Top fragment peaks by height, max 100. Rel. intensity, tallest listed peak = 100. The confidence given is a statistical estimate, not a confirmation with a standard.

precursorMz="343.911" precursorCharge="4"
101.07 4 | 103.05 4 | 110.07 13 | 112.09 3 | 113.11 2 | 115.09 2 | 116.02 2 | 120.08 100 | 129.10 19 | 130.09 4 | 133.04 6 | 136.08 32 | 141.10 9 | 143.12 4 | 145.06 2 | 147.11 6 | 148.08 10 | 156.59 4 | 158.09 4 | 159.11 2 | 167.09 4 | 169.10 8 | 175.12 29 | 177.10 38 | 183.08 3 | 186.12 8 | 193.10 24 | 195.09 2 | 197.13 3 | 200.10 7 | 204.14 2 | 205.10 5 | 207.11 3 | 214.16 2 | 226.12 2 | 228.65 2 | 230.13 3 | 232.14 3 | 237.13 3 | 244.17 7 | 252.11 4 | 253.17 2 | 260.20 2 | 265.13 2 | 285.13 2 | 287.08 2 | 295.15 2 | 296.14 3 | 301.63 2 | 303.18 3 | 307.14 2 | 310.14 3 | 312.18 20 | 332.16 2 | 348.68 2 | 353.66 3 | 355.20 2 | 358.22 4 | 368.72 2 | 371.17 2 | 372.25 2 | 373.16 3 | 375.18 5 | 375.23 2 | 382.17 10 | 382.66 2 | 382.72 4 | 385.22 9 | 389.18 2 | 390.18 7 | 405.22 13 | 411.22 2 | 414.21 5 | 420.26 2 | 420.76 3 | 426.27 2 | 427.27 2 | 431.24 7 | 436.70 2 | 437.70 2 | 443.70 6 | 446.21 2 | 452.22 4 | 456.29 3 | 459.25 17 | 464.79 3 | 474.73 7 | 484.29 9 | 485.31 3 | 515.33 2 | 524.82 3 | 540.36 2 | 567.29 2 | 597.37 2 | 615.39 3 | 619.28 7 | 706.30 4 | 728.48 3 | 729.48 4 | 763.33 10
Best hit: GFGYK[+57.0215]GSC[+57.0215]FHR
How sure: about even, 55%
Close rivals: [+57.0215]-GFGYKGSC[+57.0215]FHR [less likely, 15%]
Localization is not certain.
What each peak is for the leading candidate:
- y1 +R, 175.12
- y2 +H, 312.18
- y2++, 156.59
- y3 +F, 459.25
- y3++, 230.13
- y4 +C[+57.0215], 619.28
- y4++, 310.14
- y5 +S, 706.30
- y5++, 353.66
- y6 +G, 763.33
- y6++, 382.17
- y7++ +K[+57.0215], 474.73
- y8+++ +Y, 371.17
- y9+++ +G, 390.18
- b2 +GF, 205.10
- y1-NH3, 158.09
- y2-NH3, 295.15
- y4-NH3++, 301.63
- y6-H2O++, 373.16
- a2, 177.10
- GS internal, 145.06
- FH internal, 285.13
- H immonium, 110.07
- R-NH3 immonium, 112.09
- F immonium, 120.08
- C(cam) immonium, 133.04
- Y immonium, 136.08

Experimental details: Source species: Equus caballus. The sample: material: embryo (conceptus). Proteins were cut into peptides with trypsin. Mass spectrometer Q Exactive HF, fragmentation HCD.